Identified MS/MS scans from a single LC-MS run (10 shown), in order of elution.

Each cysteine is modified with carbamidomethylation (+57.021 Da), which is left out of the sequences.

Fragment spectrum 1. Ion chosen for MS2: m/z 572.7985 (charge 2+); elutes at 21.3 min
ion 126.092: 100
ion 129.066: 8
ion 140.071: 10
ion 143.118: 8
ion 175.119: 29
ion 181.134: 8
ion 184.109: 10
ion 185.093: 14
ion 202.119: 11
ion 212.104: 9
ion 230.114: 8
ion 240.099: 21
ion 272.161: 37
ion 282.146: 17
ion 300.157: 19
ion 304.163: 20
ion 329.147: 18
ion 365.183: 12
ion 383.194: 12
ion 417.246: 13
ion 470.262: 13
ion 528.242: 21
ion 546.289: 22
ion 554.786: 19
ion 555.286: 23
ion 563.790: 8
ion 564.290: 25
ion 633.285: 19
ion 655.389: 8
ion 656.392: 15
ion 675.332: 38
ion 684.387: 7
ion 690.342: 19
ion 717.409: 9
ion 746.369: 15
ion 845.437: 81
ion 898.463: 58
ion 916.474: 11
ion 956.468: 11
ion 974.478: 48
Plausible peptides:
1. K[+42.0106]EK[+42.0106]EELER (fairly confident)
Molecular formula: C48H81N13O19
Organism: Saccharomyces cerevisiae
Peak identities:
- immonium K(ac)-NH3, 126.092
- a1+, 143.118
- y1+, 175.119
- a2+, 272.161
- b2-H2O+, 282.146
- b2+, 300.157
- y2+, 304.163
- y3+, 417.246
- b3+, 470.262
- y4+, 546.289
- prec-H2O++, 563.790
- y5+, 675.332
- y6+, 845.437
- y7-H2O+, 956.468
- y7+, 974.478

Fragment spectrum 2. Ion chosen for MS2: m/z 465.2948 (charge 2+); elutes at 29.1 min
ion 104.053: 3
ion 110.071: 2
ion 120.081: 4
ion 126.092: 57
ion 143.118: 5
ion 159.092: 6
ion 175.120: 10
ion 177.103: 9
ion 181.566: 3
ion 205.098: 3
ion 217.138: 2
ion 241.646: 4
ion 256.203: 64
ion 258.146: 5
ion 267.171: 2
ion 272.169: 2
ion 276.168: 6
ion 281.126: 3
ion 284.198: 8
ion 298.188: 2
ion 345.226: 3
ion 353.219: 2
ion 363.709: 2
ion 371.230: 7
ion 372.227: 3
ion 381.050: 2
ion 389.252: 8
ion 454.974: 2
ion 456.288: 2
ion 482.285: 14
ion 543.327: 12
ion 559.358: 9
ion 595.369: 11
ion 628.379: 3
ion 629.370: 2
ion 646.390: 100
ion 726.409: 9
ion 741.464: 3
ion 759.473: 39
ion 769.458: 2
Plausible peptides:
1. K[+42.0106]LSK[+42.0106]LTR (fairly confident)
Molecular formula: C41H76N12O12
Organism: Saccharomyces cerevisiae
Peak identities:
- immonium K(ac)-NH3, 126.092
- a1+, 143.118
- y1+, 175.120
- a2+, 256.203
- int SK[+42.0106], 258.146
- b2-NH3+, 267.171
- y2+, 276.168
- b2+, 284.198
- b3-H2O+, 353.219
- b3+, 371.230
- y3-NH3+, 372.227
- y3+, 389.252
- prec-H2O++, 456.288
- y4+, 559.358
- y5-H2O+, 628.379
- y5-NH3+, 629.370
- y5+, 646.390
- y6-H2O+, 741.464
- y6+, 759.473

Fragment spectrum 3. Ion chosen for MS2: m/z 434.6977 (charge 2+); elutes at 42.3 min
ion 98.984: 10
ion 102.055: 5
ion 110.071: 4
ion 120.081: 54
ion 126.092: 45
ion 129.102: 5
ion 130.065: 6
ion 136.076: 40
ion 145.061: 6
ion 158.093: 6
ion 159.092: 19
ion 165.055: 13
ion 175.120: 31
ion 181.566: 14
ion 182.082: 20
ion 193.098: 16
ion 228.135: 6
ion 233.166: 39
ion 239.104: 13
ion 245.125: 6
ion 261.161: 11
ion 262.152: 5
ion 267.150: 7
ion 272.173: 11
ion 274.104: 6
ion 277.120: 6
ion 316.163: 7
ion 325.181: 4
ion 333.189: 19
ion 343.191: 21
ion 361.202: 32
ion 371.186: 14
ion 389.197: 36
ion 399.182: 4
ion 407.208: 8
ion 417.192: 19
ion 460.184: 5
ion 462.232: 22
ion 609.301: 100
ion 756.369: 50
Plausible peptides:
1. SGEWK[+42.0106]GY (fairly confident)
Molecular formula: C40H53N9O13
Organism: Saccharomyces cerevisiae
Peak identities:
- immonium E, 102.055
- immonium K(ac)-NH3, 126.092
- immonium Y, 136.076
- b2+, 145.061
- immonium W, 159.092
- y1+, 182.082
- y2+, 239.104
- b3+, 274.104
- b4+, 460.184

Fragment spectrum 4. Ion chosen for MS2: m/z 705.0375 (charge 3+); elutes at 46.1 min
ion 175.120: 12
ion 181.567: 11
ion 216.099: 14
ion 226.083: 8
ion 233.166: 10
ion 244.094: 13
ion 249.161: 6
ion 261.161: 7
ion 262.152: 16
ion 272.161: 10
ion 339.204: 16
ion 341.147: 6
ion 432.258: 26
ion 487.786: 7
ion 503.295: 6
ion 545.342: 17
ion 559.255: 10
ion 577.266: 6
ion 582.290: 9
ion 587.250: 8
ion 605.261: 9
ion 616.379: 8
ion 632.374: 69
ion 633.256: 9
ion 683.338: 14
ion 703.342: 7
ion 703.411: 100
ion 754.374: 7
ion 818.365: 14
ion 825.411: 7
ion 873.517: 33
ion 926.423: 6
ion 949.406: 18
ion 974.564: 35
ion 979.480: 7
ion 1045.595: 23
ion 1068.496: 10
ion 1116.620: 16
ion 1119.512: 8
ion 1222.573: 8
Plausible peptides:
1. NEPLQTQDAAATK[+42.0106]ASIK[+42.0106]SR (fairly confident)
Molecular formula: C88H149N27O33
Organism: Saccharomyces cerevisiae
Peak identities:
- y1+, 175.120
- a2+, 216.099
- b2-H2O+, 226.083
- b2+, 244.094
- y2+, 262.152
- int TK[+42.0106], 272.161
- int PLQ, 339.204
- b3+, 341.147
- y3+, 432.258
- y8++, 487.786
- y4+, 545.342
- b5+, 582.290
- y5+, 632.374
- b6+, 683.338
- y6+, 703.411
- y7+, 873.517
- b8+, 926.423
- y8+, 974.564
- y9+, 1045.595
- b10+, 1068.496
- b12-H2O+, 1222.573

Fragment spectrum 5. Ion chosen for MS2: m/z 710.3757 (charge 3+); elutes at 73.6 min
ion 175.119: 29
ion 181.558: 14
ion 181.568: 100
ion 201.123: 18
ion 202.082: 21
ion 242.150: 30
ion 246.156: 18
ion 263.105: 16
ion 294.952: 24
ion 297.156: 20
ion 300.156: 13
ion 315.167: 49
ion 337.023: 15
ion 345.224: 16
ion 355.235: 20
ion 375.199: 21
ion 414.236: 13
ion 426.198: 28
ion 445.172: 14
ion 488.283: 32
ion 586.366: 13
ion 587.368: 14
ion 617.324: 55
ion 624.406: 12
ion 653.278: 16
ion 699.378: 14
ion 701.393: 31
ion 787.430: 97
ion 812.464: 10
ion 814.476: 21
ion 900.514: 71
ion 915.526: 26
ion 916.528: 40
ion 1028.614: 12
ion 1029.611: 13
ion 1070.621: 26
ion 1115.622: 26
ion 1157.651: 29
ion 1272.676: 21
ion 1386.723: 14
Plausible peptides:
1. NSLVESLNDSK[+42.0106]IK[+42.0106]ELEAR (fairly confident)
Molecular formula: C90H153N25O34
Organism: Saccharomyces cerevisiae
Peak identities:
- y1+, 175.119
- int SL, 201.123
- b2+, 202.082
- y2+, 246.156
- b3-H2O+, 297.156
- int K[+42.0106]E, 300.156
- b3+, 315.167
- y3+, 375.199
- b4+, 414.236
- y4+, 488.283
- y5+, 617.324
- y6+, 787.430
- y7+, 900.514
- y8+, 1070.621
- y9+, 1157.651
- y10+, 1272.676
- y11+, 1386.723

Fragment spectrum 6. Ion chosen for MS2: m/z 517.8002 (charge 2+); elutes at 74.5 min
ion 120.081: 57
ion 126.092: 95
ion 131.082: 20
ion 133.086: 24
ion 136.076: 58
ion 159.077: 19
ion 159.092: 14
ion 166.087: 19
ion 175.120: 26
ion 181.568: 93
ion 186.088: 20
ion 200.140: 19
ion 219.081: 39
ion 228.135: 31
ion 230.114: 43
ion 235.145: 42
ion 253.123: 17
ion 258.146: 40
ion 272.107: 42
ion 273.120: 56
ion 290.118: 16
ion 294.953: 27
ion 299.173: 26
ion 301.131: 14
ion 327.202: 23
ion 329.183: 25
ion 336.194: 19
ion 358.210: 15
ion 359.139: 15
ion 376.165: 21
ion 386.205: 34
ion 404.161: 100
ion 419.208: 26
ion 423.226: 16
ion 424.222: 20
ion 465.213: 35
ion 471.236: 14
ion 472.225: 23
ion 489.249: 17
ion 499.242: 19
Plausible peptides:
1. SAAVVALSK[+42.0106]F (fairly confident)
Molecular formula: C48H79N11O14
Organism: Saccharomyces cerevisiae
Peak identities:
- immonium F, 120.081
- immonium K(ac)-NH3, 126.092
- a2+, 131.082
- b2+, 159.077
- y1+, 166.087
- b3+, 230.114
- b4+, 329.183
- y2+, 336.194
- y3+, 423.226

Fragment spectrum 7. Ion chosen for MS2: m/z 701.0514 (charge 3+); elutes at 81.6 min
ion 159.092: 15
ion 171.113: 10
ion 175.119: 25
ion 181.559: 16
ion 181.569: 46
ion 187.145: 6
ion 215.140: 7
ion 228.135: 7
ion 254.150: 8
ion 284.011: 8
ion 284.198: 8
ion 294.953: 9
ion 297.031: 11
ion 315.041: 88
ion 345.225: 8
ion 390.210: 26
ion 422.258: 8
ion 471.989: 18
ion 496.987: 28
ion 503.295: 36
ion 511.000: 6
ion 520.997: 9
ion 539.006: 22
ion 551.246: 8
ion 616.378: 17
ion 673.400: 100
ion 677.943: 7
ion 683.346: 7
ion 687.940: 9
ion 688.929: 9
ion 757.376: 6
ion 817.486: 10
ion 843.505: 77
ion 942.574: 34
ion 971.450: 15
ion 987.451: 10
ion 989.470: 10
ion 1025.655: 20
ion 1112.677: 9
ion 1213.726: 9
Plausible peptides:
1. VAITNEEMTK[+42.0106]VK[+42.0106]GILSQR (fairly confident)
Molecular formula: C90H157N25O30S
Organism: Saccharomyces cerevisiae
Peak identities:
- b2+, 171.113
- y1+, 175.119
- int IT-CO, 187.145
- int IT, 215.140
- int K[+42.0106]G, 228.135
- b3+, 284.198
- y3+, 390.210
- y7++, 422.258
- y4+, 503.295
- y5+, 616.378
- y6+, 673.400
- b7+, 757.376
- y7+, 843.505
- y8+, 942.574
- b9-H2O+, 971.450
- b9+, 989.470
- y9+, 1112.677
- y10+, 1213.726

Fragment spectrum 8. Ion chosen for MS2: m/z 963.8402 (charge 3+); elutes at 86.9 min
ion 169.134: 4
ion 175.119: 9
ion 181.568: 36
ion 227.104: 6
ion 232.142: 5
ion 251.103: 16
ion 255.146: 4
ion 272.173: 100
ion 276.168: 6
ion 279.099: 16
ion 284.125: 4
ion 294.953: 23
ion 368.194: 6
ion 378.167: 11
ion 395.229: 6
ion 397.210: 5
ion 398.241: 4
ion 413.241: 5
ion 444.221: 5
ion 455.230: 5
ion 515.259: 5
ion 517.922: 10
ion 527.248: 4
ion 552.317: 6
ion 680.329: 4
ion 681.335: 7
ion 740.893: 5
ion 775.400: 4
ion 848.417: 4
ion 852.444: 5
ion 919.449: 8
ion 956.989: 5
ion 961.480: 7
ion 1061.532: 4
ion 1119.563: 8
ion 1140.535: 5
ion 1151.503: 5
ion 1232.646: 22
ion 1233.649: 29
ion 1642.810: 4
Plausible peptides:
1. ELK[+42.0106]VQDATSSGVNATLLSLATQDIDTR as its M+1 isotope (fairly confident)
Molecular formula: C121H206N34O47
Organism: Saccharomyces cerevisiae
Peak identities:
- y1+, 175.119
- y2+, 276.168
- b3-H2O+, 395.229
- b3+, 413.241
- y7+, 848.417
- y8+, 919.449
- y10+, 1119.563
- y11+, 1232.646
- y11+ 13C, 1233.649

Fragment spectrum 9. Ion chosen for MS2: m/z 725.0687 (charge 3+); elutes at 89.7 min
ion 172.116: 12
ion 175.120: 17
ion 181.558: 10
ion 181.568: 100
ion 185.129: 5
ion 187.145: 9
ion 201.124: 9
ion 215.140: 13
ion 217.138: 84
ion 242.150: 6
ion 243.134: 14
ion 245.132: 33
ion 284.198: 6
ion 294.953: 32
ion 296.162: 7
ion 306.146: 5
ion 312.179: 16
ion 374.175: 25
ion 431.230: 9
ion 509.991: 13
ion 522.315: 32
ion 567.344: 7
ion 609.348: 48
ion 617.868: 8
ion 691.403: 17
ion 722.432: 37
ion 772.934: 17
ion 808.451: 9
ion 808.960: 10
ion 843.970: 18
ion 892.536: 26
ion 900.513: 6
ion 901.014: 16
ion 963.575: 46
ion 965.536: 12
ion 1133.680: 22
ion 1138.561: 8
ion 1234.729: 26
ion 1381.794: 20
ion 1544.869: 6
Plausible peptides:
1. MLELAAYFTK[+42.0106]AK[+42.0106]LSPIHR (fairly confident)
Molecular formula: C101H161N25O26S
Organism: Saccharomyces cerevisiae
Peak identities:
- y1+, 175.120
- int LA, 185.129
- int LS, 201.124
- int LE-CO, 215.140
- a2+, 217.138
- int K[+42.0106]A, 242.150
- int LE, 243.134
- b2+, 245.132
- int K[+42.0106]L, 284.198
- int AAY, 306.146
- y2+, 312.179
- b3+, 374.175
- y4+, 522.315
- y9++, 567.344
- y5+, 609.348
- y10++, 617.868
- y11++, 691.403
- y6+, 722.432
- y12++, 772.934
- y13++, 808.451
- y14++, 843.970
- y7+, 892.536
- y15++, 900.513
- y8+, 963.575
- y9+, 1133.680
- y10+, 1234.729
- y11+, 1381.794
- y12+, 1544.869

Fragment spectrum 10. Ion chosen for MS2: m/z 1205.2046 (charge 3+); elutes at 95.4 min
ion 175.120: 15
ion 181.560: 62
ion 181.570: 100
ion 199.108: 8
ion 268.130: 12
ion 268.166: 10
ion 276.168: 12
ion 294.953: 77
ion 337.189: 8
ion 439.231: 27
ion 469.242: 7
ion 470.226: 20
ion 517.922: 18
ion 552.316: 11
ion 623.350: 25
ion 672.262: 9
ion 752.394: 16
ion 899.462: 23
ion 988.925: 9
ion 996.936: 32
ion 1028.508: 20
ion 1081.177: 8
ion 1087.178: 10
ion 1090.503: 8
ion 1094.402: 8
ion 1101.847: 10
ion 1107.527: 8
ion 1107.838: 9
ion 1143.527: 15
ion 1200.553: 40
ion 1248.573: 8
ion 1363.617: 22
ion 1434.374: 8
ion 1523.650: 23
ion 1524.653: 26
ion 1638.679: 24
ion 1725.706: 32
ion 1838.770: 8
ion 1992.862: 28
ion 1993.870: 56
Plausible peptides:
1. VEEN[+0.9840]GTWTLFSPTSAPGLSDCYGDEFEALYTR (fairly confident)
Molecular formula: C160H229N37O57S
Organism: Saccharomyces cerevisiae
Peak identities:
- y1+, 175.120
- int PT, 199.108
- int PGL, 268.166
- y2+, 276.168
- y3+, 439.231
- int PGLSD, 470.226
- y4+, 552.316
- y5+, 623.350
- y6+, 752.394
- y7+, 899.462
- y17++, 996.936
- y8+, 1028.508
- y9+, 1143.527
- y10+, 1200.553
- y11+, 1363.617
- y12+, 1523.650
- y12+ 13C, 1524.653
- y13+, 1638.679
- y14+, 1725.706
- y15+, 1838.770
- y17+, 1992.862
- y17+ 13C, 1993.870

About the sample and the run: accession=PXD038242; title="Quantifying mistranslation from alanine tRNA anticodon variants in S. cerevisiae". The biological source of the sample is Saccharomyces cerevisiae. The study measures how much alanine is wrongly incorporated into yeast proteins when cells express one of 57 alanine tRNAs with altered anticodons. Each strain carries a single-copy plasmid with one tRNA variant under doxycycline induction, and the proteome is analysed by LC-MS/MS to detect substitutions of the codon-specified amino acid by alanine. Recorded for this sample: material: cells; medium: medium lacking leucine and uracil. Cleaved with trypsin. The peptide ions were fragmented by HCD; the mass spectrometer was Orbitrap Eclipse.